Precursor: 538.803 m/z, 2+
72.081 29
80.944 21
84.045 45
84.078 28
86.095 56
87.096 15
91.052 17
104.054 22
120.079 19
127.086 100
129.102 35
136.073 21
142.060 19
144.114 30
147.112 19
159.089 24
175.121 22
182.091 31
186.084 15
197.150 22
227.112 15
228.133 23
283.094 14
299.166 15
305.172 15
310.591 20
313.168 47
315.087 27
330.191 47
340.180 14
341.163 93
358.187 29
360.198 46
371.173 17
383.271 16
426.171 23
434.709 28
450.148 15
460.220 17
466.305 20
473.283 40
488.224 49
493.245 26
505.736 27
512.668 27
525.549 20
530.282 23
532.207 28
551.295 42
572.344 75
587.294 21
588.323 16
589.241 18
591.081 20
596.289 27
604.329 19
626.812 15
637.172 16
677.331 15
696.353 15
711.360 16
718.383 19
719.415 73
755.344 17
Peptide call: K(carb)WFVIGQR
ID confidence: highly likely, 85%
Next best: none of these [less likely, 15%]
PTMs: carbamylation on K1; Backbone bonds with an ion: 5 of 7; Taxon: Haloferax mediterranei; Residues whose order the peaks leave open: K1-W2, G6-Q7
Assigned peaks:
- b2-NH3, 341.163
- y5, 572.344
- y6, 719.415
- Imm-L/I, 86.095
- b3-NH3, 488.224
- a2, 330.191
- y3, 360.198
- Imm-Q-NH3, 84.045
- y4, 473.283
- a1, 144.114
- b2, 358.187
- Imm-V, 72.081
- Imm-W, 159.089
- p-NH3^2, 530.282
- y1, 175.121
- b4-NH3, 587.294
- Imm-F, 120.079
- b4, 604.329
- b2-H2O, 340.180

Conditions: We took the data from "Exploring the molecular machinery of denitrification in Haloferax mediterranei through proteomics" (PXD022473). Sample species: Haloferax mediterranei ATCC 33500. Sample details: strain: R-4 (ATCC 33500); material: membrane fraction (detergent micelles); genotype: wild type; treatment: anaerobic with 50 mM nitrate (denitrifying); time: 6 days anaerobic incubation; medium: 20% salt water with 0.5% yeast extract; extract: Triton X-100 solubilised membrane proteins; method: reversed-phase peptide LC, positive ESI QTOF, Auto MS/MS. Enzyme used for proteolysis: trypsin. Tandem mass spectra were obtained by CID.